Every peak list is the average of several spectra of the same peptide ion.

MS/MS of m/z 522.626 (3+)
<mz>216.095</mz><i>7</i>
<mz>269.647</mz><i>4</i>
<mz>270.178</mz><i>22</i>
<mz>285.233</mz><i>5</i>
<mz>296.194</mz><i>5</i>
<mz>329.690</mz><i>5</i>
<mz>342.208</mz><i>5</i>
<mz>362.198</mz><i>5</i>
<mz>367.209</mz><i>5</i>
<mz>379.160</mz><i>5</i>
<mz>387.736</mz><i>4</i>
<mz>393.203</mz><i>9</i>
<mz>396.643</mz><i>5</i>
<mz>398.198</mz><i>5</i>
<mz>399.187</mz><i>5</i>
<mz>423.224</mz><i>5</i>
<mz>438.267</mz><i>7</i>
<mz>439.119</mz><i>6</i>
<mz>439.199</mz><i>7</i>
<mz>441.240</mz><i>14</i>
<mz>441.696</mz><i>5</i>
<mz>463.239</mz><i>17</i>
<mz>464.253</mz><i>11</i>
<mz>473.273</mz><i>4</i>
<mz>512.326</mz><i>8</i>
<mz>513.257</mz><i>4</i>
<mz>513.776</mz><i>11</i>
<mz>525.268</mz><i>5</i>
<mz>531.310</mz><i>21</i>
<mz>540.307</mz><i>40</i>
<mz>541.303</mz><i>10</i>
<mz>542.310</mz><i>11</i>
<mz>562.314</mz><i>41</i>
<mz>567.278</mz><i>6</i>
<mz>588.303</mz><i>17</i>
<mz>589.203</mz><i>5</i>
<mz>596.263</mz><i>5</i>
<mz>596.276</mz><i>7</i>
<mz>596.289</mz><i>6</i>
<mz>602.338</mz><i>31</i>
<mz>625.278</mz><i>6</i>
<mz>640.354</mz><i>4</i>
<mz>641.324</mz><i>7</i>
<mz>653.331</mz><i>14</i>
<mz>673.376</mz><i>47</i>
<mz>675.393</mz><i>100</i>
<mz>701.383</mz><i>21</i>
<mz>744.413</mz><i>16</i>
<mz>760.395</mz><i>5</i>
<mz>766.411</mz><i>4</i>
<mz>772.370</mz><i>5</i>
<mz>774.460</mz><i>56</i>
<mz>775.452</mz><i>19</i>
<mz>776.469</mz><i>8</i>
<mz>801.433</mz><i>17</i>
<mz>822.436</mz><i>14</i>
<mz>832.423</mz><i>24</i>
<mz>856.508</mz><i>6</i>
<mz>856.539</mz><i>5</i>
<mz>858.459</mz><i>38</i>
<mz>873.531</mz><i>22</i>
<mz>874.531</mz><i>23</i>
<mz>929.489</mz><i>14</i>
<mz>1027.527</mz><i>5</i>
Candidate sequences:
- VAVVGGGPAGGAAAEALAK [confident, 99%]
Molecular formula: C68H116N20O22
Share of listed intensity explained: 32%
Bond coverage: 9 of 18
Residues the ladder does not order: V1-V3, V4-G7, E15-K19
Assigned peaks:
- b3, 270.178
- y12^2, 513.776
- y5, 531.310
- b7, 540.307
- b7 M+1, 541.303
- y6, 602.338
- y7, 673.376
- y8, 744.413
- y9, 801.433
- b11, 822.436
- y10, 858.459
- y11, 929.489

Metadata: The biological source of the sample is Zea mays. Tandem mass spectra were obtained by CID.